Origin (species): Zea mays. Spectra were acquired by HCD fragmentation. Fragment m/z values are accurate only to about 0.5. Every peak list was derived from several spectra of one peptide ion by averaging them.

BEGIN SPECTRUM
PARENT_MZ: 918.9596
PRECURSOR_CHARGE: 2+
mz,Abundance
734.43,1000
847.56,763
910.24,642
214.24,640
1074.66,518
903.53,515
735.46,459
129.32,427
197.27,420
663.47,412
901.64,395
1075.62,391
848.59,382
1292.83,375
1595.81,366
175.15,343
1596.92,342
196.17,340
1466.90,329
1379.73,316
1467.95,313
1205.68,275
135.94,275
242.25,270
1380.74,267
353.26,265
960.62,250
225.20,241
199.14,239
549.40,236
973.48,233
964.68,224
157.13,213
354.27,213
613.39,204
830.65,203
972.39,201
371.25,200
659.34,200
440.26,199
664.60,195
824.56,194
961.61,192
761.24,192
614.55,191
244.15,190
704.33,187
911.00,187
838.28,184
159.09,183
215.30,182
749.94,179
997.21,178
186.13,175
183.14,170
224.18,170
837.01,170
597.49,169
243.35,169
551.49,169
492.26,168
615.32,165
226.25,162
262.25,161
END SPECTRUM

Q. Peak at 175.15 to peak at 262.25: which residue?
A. The residue mass of serine (S) is 87.03, which matches the gap of 87.10.

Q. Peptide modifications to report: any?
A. No modification to report.

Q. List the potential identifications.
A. QIESSSMNLLANSSLSR (confident)

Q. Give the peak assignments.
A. [(175.15, "y1"), (262.25, "y2"), (549.40, "y5"), (663.47, "y6"), (734.43, "y7"), (847.56, "y8"), (960.62, "y9"), (1074.66, "y10"), (1205.68, "y11"), (1292.83, "y12"), (1379.73, "y13"), (1466.90, "y14"), (1595.81, "y15"), (242.25, "b2"), (371.25, "b3"), (157.13, "y1-H2O"), (244.15, "y2-H2O"), (224.18, "b2-H2O"), (225.20, "b2-NH3"), (353.26, "b3-H2O"), (440.26, "b4-H2O"), (973.48, "b9-NH3"), (214.24, "a2"), (910.24, "precursor-H2O^2"), (664.60, "y6 iso1"), (735.46, "y7 iso1"), (848.59, "y8 iso1"), (961.61, "y9 iso1"), (1075.62, "y10 iso1"), (1380.74, "y13 iso1"), (1467.95, "y14 iso1"), (1596.92, "y15 iso1")]

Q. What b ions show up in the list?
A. b2 and b3.

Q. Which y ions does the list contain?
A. y1, y2, y5, y6, y7, y8, y9, y10, y11, y12, y13, y14 and y15.

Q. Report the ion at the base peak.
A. The m/z 734.43 peak is y7, meaning the last 7 residues (ANSSLSR), charge 1+.